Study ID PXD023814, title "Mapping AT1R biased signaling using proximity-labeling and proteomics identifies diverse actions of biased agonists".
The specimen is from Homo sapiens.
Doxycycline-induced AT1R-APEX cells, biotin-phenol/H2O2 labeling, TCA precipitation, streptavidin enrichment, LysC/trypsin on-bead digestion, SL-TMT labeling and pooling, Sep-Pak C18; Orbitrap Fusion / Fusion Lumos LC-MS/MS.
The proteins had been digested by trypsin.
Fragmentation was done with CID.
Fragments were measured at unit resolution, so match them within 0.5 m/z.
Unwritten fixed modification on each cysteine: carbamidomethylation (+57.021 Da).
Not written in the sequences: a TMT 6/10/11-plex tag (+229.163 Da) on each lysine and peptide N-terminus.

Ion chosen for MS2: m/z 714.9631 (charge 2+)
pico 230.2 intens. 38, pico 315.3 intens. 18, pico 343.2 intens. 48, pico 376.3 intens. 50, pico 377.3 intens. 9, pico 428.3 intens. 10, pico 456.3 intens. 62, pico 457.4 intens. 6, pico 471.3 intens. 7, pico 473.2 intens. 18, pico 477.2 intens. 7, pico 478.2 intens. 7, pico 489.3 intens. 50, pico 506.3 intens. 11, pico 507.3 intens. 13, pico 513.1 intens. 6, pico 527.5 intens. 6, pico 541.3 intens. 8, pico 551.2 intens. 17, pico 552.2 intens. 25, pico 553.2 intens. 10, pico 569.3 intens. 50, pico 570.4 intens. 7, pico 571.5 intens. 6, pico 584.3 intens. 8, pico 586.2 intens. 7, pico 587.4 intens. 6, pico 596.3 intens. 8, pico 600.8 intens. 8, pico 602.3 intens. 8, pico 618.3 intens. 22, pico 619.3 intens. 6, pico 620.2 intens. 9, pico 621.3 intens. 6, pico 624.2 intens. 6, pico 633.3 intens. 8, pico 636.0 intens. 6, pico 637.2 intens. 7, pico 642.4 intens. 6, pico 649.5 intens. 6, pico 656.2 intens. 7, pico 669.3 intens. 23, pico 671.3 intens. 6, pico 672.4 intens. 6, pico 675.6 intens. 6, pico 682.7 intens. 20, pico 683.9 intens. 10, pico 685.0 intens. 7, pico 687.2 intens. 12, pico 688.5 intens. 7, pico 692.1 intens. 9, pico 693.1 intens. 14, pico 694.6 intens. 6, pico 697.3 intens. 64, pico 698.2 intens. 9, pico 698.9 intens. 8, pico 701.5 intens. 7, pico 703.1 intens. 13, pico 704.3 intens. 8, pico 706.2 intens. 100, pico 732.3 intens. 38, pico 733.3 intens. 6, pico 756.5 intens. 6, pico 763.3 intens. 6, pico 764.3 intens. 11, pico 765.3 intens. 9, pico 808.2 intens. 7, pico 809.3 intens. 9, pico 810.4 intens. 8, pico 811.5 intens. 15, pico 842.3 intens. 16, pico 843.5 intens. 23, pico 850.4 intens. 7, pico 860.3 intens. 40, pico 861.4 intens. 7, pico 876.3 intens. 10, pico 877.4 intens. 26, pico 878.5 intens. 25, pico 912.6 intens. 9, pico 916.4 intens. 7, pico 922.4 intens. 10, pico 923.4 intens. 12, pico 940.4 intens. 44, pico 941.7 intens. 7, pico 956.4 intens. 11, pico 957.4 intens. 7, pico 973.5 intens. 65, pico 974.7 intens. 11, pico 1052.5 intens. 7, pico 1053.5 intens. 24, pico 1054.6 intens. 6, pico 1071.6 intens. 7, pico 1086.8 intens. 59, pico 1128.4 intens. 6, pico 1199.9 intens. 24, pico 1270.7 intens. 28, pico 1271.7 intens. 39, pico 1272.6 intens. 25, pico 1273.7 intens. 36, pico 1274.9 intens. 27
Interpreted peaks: 376.3 y1 +K, 489.3 y2 +L, 618.3 y3 +E, 732.3 y4 +N, 860.3 y5 +Q, 973.5 y6 +L, 343.2 b1 +L, 456.3 b2 +L, 569.3 b3 +L, 697.3 b4 +Q, 811.5 b5 +N, 940.4 b6 +E, 1053.5 b7 +L, 471.3 y2-H2O, 923.4 b6-NH3, 315.3 a1, 428.3 a2, 541.3 a3, 706.2 parent-H2O++, 377.3 y1 13C, 457.4 b2 13C, 570.4 b3 13C, 619.3 y3 13C, 698.2 b4 13C, 733.3 y4 13C, 861.4 y5 13C, 1054.6 b7 13C
Candidate sequences:
1. LLLQNELK: 99%
Modifications: only the fixed ones; Formula: C60[13C]8H119N13[15N]2O17; Calculated mass: 1427.9117 Da; Bonds covered: 7 of 7; Protein: Rho-associated protein kinase 1 (ROCK1, Q13464); Residues: 784-791; Observed mass: 1427.912 Da; Order not shown by the fragments: none